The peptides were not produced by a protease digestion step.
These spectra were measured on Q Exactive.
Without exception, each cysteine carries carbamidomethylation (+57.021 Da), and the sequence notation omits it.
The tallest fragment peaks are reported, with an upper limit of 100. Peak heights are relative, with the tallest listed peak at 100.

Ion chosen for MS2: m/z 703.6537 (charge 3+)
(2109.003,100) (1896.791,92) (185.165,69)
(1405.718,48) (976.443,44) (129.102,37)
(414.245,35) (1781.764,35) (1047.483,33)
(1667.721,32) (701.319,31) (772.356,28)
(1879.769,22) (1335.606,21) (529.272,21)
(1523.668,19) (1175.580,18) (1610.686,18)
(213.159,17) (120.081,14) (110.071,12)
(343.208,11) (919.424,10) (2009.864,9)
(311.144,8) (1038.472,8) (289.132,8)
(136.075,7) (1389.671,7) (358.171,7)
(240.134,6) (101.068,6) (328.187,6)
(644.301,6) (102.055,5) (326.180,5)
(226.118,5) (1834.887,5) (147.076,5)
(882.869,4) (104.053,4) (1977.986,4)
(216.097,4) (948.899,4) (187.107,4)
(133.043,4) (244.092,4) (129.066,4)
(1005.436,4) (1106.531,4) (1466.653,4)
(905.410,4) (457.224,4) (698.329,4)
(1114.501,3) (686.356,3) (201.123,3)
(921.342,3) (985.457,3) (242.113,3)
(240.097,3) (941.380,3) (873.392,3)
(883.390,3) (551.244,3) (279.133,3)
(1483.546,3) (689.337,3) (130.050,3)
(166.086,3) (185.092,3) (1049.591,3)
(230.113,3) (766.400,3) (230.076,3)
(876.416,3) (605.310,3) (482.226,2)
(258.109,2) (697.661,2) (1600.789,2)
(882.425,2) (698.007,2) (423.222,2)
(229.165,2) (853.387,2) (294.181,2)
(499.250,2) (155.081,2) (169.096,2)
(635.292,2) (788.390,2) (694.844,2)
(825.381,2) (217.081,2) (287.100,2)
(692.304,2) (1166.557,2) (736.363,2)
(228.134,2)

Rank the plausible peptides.
VIDNGSGMCKAGFAGDDAPRA, 98%

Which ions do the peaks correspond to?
{"y3": 343.208, "y4": 414.245, "y5": 529.272, "y6": 644.301, "y7": 701.319, "y8": 772.356, "y9": 919.424, "y10": 976.443, "y11": 1047.483, "y12": 1175.580, "y13": 1335.606, "y14": 1466.653, "y15": 1523.668, "y16": 1610.686, "y17": 1667.721, "y18": 1781.764, "y19": 1896.791, "y19²⁺": 948.899, "y20": 2009.864, "y20²⁺": 1005.436, "b2": 213.159, "b3": 328.187, "b5": 499.250, "y3-NH3": 326.180, "y18-NH3²⁺": 882.869, "y19-NH3": 1879.769, "b5-NH3": 482.226, "a2": 185.165, "internal-AG": 129.066, "internal-AP": 169.096, "internal-DN": 230.076, "internal-AGD": 244.092, "internal-DNG": 287.100, "internal-CK": 289.132, "immonium M": 104.053, "immonium F": 120.081, "immonium C(cam)": 133.043}

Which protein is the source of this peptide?
Actin, cytoplasmic 2 (Actg1, P63260), residues 9 to 29.

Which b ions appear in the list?
b2, b3 and b5.